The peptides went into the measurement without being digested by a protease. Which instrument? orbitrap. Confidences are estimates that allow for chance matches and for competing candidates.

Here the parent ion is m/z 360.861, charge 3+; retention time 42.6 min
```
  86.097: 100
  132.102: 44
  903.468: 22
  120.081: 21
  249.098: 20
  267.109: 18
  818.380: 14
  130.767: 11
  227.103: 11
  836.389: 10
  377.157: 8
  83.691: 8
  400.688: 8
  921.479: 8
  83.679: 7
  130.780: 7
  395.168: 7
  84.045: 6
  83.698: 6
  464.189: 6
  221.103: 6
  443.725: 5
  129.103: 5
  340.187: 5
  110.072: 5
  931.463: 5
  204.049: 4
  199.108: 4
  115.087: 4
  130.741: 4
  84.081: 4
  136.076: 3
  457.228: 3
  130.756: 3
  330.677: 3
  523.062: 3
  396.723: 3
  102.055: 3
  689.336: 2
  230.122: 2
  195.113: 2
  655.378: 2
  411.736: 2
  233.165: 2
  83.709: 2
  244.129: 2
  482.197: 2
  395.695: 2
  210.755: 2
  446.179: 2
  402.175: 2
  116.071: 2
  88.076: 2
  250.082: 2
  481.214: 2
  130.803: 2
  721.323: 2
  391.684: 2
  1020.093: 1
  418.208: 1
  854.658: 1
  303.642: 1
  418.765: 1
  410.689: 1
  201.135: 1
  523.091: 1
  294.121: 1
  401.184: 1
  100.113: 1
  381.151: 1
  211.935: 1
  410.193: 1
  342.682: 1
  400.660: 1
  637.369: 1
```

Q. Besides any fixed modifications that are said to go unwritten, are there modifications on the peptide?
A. Modifications to report: none.

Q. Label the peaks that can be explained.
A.
  84.05 imm(E-H2O)
  84.08 imm(K-NH3)
  86.10 imm(L/I)
  102.06 a1
  110.07 imm(H)
  132.10 y1
  199.11 PE-CO internal
  227.10 PE internal
  249.10 b2-H2O
  267.11 b2
  340.19 PEI internal
  377.16 b3-H2O
  395.17 b3
  464.19 b4-H2O
  482.20 b4
  689.34 b6-H2O
  818.38 b7-H2O
  836.39 b7
  931.46 b8-H2O

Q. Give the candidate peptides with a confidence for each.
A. EHQSKPEIL
Conf.: almost certain, 99%

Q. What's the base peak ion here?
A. The peak at m/z 86.097 belongs to imm(L/I), i.e. the immonium ion of leucine or isoleucine.

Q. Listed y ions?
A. y1.